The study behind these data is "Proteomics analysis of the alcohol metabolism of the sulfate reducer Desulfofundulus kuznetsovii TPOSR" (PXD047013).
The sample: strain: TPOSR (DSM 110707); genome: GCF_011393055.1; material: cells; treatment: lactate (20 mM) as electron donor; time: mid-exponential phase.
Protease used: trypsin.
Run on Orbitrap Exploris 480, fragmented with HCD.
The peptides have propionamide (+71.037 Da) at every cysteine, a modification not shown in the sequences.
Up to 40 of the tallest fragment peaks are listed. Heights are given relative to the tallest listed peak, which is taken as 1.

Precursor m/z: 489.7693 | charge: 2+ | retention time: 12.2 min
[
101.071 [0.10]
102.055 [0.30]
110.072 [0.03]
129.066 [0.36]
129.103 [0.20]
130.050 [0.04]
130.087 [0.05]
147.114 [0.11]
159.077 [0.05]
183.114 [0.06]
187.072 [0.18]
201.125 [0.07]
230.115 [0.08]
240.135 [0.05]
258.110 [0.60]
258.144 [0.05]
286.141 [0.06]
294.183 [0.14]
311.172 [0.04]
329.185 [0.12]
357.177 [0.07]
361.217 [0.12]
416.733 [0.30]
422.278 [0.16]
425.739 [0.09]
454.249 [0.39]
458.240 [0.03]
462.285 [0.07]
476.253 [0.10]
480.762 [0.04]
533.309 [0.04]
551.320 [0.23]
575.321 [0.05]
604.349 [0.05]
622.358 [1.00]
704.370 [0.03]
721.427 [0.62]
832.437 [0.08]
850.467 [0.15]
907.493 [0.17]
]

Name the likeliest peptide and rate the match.
AGEVAEKFK, probability 99%

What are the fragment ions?
147.114,y(1)
294.183,y(2)
422.278,y(3)
551.320,y(4)
622.358,y(5)
721.427,y(6)
361.217,y(6)++
850.467,y(7)
425.739,y(7)++
907.493,y(8)
454.249,y(8)++
129.066,b(2)
258.110,b(3)
357.177,b(4)
129.103,y(1)-H2O
130.087,y(1)-NH3
533.309,y(4)-H2O
604.349,y(5)-H2O
416.733,y(7)-H2O++
101.071,a(2)
230.115,a(3)
329.185,a(4)
480.762,prec-H2O++
159.077,GE-CO internal
187.072,GE internal
240.135,EK-H2O internal
258.144,EK internal
286.141,GEV internal
476.253,AEKF internal
102.055,immonium E

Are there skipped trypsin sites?
The count is 1, after K7.

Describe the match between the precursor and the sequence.
Since the calculated m/z is 489.7664, the error works out to +6.0 ppm.